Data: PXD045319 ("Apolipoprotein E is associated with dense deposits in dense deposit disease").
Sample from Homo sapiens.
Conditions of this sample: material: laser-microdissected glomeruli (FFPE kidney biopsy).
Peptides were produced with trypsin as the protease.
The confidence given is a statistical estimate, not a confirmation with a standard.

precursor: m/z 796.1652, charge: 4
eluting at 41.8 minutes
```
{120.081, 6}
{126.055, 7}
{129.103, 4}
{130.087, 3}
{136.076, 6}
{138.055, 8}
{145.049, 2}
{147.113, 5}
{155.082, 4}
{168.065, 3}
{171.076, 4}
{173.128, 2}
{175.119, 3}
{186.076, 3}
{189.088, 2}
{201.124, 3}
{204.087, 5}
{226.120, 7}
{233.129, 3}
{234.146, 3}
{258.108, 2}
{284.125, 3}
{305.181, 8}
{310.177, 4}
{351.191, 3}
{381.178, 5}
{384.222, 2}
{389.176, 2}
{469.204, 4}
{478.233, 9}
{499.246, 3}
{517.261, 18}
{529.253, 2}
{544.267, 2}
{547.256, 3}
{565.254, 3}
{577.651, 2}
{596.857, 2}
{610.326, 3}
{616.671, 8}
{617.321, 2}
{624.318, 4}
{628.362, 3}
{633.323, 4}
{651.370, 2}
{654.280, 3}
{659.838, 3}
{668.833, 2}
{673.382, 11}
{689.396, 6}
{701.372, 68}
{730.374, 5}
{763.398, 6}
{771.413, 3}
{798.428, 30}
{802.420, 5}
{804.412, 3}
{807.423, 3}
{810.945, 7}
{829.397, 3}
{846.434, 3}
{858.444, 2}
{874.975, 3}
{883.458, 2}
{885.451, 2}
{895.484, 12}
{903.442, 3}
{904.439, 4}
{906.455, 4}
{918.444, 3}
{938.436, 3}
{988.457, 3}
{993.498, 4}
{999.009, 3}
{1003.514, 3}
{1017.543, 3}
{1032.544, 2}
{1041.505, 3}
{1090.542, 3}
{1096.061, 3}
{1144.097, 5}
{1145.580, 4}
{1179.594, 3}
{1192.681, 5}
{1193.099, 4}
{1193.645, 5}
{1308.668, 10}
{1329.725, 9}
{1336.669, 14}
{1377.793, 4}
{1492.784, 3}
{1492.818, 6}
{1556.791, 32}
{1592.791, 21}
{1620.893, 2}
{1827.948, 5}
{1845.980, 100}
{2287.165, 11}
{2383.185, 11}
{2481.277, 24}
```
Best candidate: TARPFGAPPPADSAPQQN[Deamidated]GQPLRPLVPDASK
Posterior probability: 0.90
Precursor mass error: +0.0 ppm
Share of listed intensity explained: 61%
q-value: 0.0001
Peaks accounted for:
y17	1845.980
b7	701.372
b8	798.428
y24	2481.277
y5	517.261
b14	1336.669
b9	895.484
a7	673.382
y22	2287.165
a14	1308.668
PPPAD internal	478.233
y3	305.181
PQ internal	226.120
y15++	810.945
y14	1492.818
F immonium	120.081
y13++	689.396
y17-H2O	1827.948
y15-NH3++	802.420
y1	147.113
y22++	1144.097
PPAD internal	381.178
y13	1377.793
y1-H2O	129.103
b2-H2O	155.082
b13++	633.323
b13-H2O++	624.318
PQQN[Deamidated] internal	469.204
y1-NH3	130.087
PAD internal	284.125
y5-H2O	499.246
b7++	351.191
b14-H2O++	659.838
y16++	874.975
y2	234.146
y15	1620.893
b14++	668.833
y11++	596.857